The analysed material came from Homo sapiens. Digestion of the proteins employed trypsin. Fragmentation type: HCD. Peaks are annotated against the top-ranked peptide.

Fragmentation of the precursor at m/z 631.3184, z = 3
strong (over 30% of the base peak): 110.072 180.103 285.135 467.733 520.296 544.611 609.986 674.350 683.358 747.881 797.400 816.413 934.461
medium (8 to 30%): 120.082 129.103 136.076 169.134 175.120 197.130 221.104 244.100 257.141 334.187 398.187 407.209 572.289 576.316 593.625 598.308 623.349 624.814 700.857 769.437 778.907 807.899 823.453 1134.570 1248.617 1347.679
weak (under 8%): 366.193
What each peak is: 110.072: imm(H); 120.082: imm(F); 136.076: imm(Y); 175.120: y1; 197.130: b2-CH4SO; 257.141: int. HF-CO; 285.135: int. HF; 334.187: b3-CH4SO; 398.187: b3; 407.209: y3; 467.733: y7++; 520.296: y4; 544.611: y13+++; 593.625: y14+++; 609.986: parent-CH4SO+++; 624.814: y10++; 674.350: y11++; 683.358: y5; 747.881: y12++; 797.400: y6; 807.899: y13-NH3++; 816.413: y13++; 934.461: y7; 1134.570: y9; 1248.617: y10; 1347.679: y11
Candidates, best first: {"LM(ox)HFVNSLHNYIMTR": "confident"}
PTMs: oxidation on M2; Elemental formula: C84H130N24O22S2; Calculated mass: 1890.9233 Da; Mass error: +5.3 ppm; Matched intensity: 78%; Cleavages seen: 12 of 14; From protein: Gamma-tubulin complex component 5 (TUBGCP5, Q96RT8); Species: Homo sapiens; Order not fixed by the main ion series: S7-L8, M13-T14